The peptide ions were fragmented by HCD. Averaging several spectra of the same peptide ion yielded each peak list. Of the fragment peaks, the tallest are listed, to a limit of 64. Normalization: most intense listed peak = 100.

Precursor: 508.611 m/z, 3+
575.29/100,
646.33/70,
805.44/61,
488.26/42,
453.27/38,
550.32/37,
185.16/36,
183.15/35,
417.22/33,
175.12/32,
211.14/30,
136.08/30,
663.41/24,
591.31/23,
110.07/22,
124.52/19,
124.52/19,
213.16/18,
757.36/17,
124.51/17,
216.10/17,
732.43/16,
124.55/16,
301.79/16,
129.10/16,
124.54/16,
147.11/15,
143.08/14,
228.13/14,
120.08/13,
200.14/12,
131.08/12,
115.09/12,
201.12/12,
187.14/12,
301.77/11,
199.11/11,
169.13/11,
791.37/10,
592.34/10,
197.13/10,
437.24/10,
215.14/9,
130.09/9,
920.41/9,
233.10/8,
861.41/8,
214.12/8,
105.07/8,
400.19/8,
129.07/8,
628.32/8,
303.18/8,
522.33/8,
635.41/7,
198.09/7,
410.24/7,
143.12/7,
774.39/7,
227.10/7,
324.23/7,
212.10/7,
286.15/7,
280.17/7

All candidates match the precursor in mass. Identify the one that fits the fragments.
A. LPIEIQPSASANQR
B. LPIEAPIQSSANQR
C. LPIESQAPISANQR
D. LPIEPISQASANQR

Candidate D.

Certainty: 99%
Interpreted peaks: 175.12 -> y1, 183.15 -> a2, 198.09 -> internal SQ-H2O, 199.11 -> internal EP-CO, 201.12 -> internal IS, 211.14 -> b2, 216.10 -> internal SQ, 227.10 -> internal EP, 286.15 -> y2-NH3, 303.18 -> y2, 324.23 -> b3, 400.19 -> y3-NH3, 417.22 -> y3, 437.24 -> internal PIEP, 453.27 -> b4, 488.26 -> y4, 522.33 -> a5, 550.32 -> b5, 575.29 -> y5, 628.32 -> y6-H2O, 635.41 -> a6, 646.33 -> y6, 663.41 -> b6, 732.43 -> b7-H2O, 757.36 -> y7-NH3, 774.39 -> y7, 861.41 -> y8